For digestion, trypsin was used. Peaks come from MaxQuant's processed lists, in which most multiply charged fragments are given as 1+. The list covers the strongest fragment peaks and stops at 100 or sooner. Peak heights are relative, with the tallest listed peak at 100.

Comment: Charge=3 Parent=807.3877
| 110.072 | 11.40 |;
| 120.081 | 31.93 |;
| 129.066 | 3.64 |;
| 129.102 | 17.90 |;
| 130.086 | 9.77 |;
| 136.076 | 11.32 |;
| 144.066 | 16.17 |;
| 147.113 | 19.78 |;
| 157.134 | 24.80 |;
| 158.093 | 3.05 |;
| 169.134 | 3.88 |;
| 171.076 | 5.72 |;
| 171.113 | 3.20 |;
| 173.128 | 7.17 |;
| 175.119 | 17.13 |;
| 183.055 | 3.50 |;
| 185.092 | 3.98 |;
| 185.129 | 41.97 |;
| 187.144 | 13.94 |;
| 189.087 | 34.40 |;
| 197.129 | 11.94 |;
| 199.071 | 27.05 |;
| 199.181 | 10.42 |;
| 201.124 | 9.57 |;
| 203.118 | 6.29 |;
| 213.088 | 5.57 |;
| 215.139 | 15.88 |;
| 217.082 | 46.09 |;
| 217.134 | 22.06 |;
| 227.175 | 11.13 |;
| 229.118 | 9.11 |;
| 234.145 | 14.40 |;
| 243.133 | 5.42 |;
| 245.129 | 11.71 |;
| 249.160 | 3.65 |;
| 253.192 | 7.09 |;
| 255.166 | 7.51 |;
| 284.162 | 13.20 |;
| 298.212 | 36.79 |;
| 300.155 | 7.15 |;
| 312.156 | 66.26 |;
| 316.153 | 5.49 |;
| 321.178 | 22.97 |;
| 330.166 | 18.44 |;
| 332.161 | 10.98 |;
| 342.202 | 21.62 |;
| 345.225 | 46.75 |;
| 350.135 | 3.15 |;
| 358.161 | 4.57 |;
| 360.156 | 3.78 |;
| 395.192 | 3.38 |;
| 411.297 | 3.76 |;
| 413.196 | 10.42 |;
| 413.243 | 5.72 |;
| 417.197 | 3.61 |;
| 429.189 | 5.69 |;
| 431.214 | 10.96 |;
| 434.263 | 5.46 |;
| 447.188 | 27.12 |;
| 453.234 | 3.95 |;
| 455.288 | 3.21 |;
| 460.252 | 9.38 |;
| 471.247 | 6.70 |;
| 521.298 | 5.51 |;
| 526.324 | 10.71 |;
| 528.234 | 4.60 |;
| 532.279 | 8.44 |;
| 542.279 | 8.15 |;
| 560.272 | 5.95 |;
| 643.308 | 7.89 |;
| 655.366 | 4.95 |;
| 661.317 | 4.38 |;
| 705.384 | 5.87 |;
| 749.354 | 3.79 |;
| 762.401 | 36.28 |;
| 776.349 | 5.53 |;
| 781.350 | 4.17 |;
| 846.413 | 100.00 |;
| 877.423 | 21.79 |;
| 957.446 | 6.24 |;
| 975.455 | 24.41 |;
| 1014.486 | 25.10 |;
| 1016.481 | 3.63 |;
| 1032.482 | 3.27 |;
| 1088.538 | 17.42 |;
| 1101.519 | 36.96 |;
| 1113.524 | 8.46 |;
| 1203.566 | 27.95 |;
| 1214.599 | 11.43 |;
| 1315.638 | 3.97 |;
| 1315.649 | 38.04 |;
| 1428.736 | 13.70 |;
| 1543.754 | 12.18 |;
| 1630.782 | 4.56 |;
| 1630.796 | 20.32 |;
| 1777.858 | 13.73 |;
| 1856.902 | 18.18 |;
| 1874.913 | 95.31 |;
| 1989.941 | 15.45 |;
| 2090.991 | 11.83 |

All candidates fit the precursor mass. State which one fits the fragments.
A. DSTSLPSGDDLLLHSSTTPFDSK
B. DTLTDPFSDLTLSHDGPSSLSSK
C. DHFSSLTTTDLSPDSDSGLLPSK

B (DTLTDPFSDLTLSHDGPSSLSSK).

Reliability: high, 99%
Peak identities:
1874.91 → y18
312.16 → b3-H2O
217.08 → b2
1315.65 → y13
1101.52 → y11
762.40 → y8
189.09 → a2
120.08 → immonium F
447.19 → internal-DPFS
199.07 → b2-H2O
1014.49 → y10
321.18 → y3
217.13 → internal-PF-CO
877.42 → y9
1630.80 → y16
147.11 → y1
330.17 → b3
1856.90 → y18-H2O
129.10 → y1-H2O
215.14 → internal-TL
1989.94 → y19
234.15 → y2
187.14 → internal-TL-CO
1777.86 → y17
1428.74 → y14
197.13 → internal-TL-H2O
2090.99 → y20
245.13 → internal-PF
1214.60 → y12
110.07 → immonium H
332.16 → internal-PFS
431.21 → b4
130.09 → y1-NH3
201.12 → internal-LS
229.12 → internal-DL
173.13 → internal-LS-CO
560.27 → internal-PFSDL
705.38 → y7
213.09 → internal-DP
521.30 → y5
316.15 → internal-SDL
434.26 → y4
528.23 → b5-H2O
661.32 → internal-PFSDLT
185.09 → internal-PS
360.16 → internal-DPF
417.20 → internal-SDLT
350.14 → internal-FSD